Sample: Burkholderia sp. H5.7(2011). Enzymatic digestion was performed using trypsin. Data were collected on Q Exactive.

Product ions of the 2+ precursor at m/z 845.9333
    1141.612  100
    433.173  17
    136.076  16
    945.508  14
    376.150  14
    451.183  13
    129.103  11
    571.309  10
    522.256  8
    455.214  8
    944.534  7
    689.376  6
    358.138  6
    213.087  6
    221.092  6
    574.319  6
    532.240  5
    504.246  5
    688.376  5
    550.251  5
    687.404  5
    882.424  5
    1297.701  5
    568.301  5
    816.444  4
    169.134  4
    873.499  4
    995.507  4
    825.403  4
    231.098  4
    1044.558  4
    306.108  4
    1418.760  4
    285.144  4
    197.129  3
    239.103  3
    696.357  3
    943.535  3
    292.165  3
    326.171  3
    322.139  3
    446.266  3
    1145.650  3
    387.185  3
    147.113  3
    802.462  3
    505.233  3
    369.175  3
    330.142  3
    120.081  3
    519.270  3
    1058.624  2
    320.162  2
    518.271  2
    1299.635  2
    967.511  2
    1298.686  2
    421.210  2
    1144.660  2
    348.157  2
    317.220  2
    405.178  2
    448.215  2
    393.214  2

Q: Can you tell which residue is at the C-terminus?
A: Lysine, written K.

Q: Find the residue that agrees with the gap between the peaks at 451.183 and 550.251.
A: With a residue mass of 99.068, valine (V) matches the gap of 99.068.

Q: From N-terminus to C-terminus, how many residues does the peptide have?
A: Residues: 15.

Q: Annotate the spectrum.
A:
mz,ion
147.113,y1 +K
317.220,y3 +GI
446.266,y4 +E
574.319,y5 +Q
687.404,y6 +I
816.444,y7 +E
1044.558,y9 +VE
1141.612,y10 +P
571.309,y10 2+
1297.701,y12 +GV
231.098,b2 +ET
451.183,b4 +YG
550.251,b5 +V
129.103,y1-H2O
213.087,b2-H2O
376.150,b3-H2O
433.173,b4-H2O
532.240,b5-H2O
522.256,a5
169.134,internal-VP-CO
197.129,internal-VP
221.092,internal-YG
320.162,internal-YGV
322.139,internal-TYG
326.171,internal-PVE
421.210,internal-TYGV
455.214,internal-PVEE
568.301,internal-PVEEI
696.357,internal-PVEEIQ
136.076,imm(Y)

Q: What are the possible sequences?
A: ETYGVPVEEIQEGIK
Assignment confidence: confident
Other contenders: none close